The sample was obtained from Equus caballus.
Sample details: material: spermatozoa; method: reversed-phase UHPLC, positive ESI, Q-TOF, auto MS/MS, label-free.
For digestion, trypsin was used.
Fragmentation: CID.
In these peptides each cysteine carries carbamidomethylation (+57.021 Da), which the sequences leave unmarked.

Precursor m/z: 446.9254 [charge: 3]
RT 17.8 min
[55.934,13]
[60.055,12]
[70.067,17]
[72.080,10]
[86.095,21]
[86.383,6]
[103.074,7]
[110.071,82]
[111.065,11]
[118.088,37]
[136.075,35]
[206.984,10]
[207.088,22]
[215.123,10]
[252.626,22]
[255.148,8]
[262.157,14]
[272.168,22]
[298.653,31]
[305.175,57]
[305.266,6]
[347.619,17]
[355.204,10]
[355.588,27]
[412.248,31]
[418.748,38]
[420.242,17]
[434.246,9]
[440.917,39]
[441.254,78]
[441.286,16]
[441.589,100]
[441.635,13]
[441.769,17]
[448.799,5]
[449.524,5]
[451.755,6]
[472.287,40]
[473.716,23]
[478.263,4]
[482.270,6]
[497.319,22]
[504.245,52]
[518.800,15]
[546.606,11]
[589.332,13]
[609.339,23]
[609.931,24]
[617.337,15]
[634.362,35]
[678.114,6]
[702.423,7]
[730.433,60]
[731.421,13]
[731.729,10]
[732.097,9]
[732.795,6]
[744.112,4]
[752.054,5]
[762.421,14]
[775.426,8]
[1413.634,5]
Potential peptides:
- FRAELLHSLPR (fairly high, 90%)
Chemical formula: C61H99N19O15
Cleavages seen: 5 of 10
Source protein: Actin like 9 (A0A3Q2HAZ2)
Residues: 398-408
Organism: Equus caballus
Measured neutral mass: 1337.754 Da
Residues the ladder does not order: F1-E4, S8-L9, P10-R11
What each peak is: 441.59 prec-17^3 M+1 | 110.07 imm(H) | 441.25 prec-17^3 | 730.43 b6 | 305.18 y5^2 | 504.25 b4 | 472.29 y4 | 440.92 prec-18^3 | 609.34 y5 | 252.63 b4^2 | 272.17 y2 | 86.10 imm(L/I) | 70.07 imm(P) | 617.34 b5 | 434.25 b7^2 | 255.15 y2-17 | 702.42 a6